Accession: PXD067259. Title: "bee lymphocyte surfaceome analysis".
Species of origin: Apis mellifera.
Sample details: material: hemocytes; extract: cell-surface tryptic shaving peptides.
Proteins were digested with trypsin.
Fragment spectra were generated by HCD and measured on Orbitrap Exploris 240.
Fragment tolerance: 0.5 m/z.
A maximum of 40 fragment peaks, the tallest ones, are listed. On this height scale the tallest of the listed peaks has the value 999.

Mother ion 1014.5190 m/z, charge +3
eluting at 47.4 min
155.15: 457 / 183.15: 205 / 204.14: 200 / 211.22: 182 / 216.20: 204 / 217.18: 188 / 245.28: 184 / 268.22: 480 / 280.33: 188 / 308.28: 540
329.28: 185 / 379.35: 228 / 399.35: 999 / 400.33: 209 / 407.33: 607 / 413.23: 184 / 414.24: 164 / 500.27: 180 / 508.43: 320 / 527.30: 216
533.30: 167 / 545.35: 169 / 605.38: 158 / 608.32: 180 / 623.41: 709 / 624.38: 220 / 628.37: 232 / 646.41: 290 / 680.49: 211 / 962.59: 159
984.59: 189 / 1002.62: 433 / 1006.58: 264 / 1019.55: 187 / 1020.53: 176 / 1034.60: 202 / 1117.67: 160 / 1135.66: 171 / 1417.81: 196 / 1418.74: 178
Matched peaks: 245.28 -> y2, 399.35 -> y4, 1006.58 -> y10, 1135.66 -> y11, 1417.81 -> y15, 216.20 -> b4^2, 646.41 -> b6, 1002.62 -> b10, 1117.67 -> y11-H2O, 413.23 -> b4-H2O, 628.37 -> b6-H2O, 984.59 -> b10-H2O, 500.27 -> y5 or b5-H2O, 400.33 -> y4 13C, 1418.74 -> y15 13C
Putative peptide: LTSESQISGVPPIVTDGPGAEGPHTNTPGLL (confidence 90%)
Calculated monoisotopic mass: 3040.5353 Da | Explained intensity: 38% | Protein's organism: Apis mellifera | Order not fixed by the main ion series: L1-E4, S5-Q6, I7-V10, P11-D16, G17-A20, G22-T27, P28-G29